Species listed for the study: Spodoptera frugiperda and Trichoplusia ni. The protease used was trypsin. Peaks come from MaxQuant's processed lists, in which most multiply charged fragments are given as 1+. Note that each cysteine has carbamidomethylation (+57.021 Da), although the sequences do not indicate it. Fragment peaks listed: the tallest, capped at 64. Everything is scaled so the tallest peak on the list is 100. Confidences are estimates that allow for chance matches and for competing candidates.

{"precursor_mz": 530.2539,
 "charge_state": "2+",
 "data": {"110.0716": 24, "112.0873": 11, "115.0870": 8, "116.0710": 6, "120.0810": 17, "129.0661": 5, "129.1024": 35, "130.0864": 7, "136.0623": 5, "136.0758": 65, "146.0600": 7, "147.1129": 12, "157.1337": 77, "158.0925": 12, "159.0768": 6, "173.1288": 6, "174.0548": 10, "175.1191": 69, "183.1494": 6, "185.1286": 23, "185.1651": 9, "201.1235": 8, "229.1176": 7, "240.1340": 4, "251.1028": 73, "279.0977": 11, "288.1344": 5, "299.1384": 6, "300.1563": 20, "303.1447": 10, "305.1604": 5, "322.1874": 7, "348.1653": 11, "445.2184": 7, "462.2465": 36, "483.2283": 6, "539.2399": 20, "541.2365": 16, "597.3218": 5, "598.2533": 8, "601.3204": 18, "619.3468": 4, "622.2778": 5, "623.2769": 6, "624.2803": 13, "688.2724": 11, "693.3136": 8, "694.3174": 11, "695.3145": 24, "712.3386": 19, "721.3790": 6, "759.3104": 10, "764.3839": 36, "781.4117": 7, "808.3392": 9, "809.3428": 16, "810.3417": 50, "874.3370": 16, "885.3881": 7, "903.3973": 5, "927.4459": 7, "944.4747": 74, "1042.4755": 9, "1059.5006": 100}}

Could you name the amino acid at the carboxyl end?
R (arginine).

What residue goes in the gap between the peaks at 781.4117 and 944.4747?
A difference of 163.0630 is observed; it matches tyrosine (Y), residue mass 163.0633.

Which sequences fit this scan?
DYYRPW(kyn)R (probable, 90%)

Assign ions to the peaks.
175.1191,y1
462.2465,y3
781.4117,y5
944.4747,y6
279.0977,b2
695.3145,b5
348.1653,b5(2+)
885.3881,b6
158.0925,y1-17
445.2184,y3-17
601.3204,y4-17
764.3839,y5-17
927.4459,y6-17
251.1028,a2
1059.5006,precursor
288.1344,int(PW(kyn))
112.0873,imm R-17
136.0758,imm Y

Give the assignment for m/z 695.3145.
m/z 695.3145 corresponds to b5, i.e. the first 5 residues (DYYRP), charge 1+.

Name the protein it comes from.
SFRICE013253.2 (SFRICE013253.2, A0A2H1W2W7, Spodoptera frugiperda), residues 52 to 58 (not unique: other genes encoding it, 7).

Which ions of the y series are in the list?
y1, y3, y5 and y6.